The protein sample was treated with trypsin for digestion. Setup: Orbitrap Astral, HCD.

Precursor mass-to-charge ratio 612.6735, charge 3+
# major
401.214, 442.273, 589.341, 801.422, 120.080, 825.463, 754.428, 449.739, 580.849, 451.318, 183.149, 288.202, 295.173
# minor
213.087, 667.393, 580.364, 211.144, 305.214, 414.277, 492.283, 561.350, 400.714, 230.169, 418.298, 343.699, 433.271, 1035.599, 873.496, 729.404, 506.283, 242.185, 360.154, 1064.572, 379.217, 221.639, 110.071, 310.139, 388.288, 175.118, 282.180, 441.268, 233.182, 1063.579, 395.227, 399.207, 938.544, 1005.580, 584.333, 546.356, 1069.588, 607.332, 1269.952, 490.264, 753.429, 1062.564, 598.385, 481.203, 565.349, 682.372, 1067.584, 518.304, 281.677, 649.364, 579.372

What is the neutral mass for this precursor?
With 1.00728 as the proton mass, (m/z − 1.00728) × 3 = 1834.999 Da.

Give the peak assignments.
451.318: y(1) +K(+304.21) | 580.364: y(2) +E | 667.393: y(3) +S | 754.428: y(4) +S | 825.463: y(5) +A | 938.544: y(6) +L | 1035.599: y(7) +P | 518.304: y(7)++ | 442.273: b(1) +(+304.21)-H | 221.639: b(1)++ | 589.341: b(2) +F | 295.173: b(2)++ | 343.699: b(3)++ +P | 801.422: b(4) +D | 401.214: b(4)++ | 449.739: b(5)++ +P | 506.283: b(6)++ +L | 281.677: y(2)-H2O++ | 1064.572: b(7)-H2O | 414.277: a(1) | 561.350: a(2) | 183.149: PL-CO internal | 211.144: PL internal | 213.087: PD internal | 282.180: PLA internal | 310.139: PDP internal | 360.154: FPD internal | 110.071: H immonium | 120.080: F immonium | 305.214: whole tag

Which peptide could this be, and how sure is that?
1. (+304.21)-HFPDPLASSEK(+304.21) 99%